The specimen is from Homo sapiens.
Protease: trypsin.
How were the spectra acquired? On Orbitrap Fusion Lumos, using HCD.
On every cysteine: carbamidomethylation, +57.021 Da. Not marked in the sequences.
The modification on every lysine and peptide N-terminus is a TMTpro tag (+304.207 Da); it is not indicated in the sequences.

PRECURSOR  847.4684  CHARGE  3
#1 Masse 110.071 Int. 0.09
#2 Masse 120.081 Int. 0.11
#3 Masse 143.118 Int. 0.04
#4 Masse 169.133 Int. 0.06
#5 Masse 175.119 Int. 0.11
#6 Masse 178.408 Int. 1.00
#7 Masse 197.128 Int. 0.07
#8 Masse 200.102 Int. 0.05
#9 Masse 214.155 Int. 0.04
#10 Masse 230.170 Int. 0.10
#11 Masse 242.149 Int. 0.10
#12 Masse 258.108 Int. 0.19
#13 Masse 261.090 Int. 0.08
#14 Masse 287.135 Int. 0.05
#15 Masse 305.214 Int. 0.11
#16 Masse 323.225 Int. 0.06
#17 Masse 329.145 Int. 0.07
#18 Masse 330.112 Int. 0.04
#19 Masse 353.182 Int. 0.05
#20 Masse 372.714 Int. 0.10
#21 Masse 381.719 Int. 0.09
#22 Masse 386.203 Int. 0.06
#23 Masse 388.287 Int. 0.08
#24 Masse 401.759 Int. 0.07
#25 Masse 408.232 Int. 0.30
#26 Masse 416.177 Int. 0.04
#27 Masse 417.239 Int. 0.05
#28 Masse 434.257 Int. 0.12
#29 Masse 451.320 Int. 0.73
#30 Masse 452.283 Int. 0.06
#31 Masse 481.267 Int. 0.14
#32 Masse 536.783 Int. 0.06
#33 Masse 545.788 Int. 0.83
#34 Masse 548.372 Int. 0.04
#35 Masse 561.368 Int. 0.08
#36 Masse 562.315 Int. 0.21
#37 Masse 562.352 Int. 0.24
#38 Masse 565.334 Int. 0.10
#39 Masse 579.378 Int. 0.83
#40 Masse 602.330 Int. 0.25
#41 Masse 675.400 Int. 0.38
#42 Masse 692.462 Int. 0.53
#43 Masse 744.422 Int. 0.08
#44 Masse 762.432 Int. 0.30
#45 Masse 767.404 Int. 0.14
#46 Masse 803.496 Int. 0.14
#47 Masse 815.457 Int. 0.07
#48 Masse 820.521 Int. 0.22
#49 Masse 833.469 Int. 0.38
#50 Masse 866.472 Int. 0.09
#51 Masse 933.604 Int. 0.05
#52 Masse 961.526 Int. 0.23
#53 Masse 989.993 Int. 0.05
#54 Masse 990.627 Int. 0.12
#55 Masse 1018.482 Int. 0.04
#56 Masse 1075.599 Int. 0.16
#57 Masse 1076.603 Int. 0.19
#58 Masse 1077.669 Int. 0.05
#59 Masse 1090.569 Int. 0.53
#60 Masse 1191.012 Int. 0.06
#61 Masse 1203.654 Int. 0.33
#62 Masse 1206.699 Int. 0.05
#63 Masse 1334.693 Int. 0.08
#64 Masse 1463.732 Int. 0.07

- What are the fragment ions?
  579.38 = y2; 451.32 = y1; 1090.57 = b7; 692.46 = y3; 833.47 = b5; 675.40 = b3; 1203.65 = b8; 762.43 = b4; 562.35 = y2-NH3; 961.53 = b6; 820.52 = y4; 562.32 = b2; 258.11 = int. QE; 803.50 = y4-NH3; 434.26 = b1; 990.63 = y6; 305.21 = whole tag; 242.15 = int. QL; 1334.69 = b9; 261.09 = int. ME; 744.42 = b4-H2O; 561.37 = y2-H2O; 329.15 = int. AQE; 1463.73 = b10; 815.46 = b5-H2O; 386.20 = int. SGLQ; 933.60 = y5; 1206.70 = y8; 287.14 = int. SAQ; 200.10 = int. AQ; 416.18 = int. SAQE; 214.16 = int. QL-CO

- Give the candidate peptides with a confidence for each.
  1) EQLSAQELMESGLQIQK	99%

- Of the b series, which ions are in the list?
  b1, b2, b3, b4, b5, b6, b7, b8, b9 and b10.

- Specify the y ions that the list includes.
  y1, y2, y3, y4, y5, y6 and y8.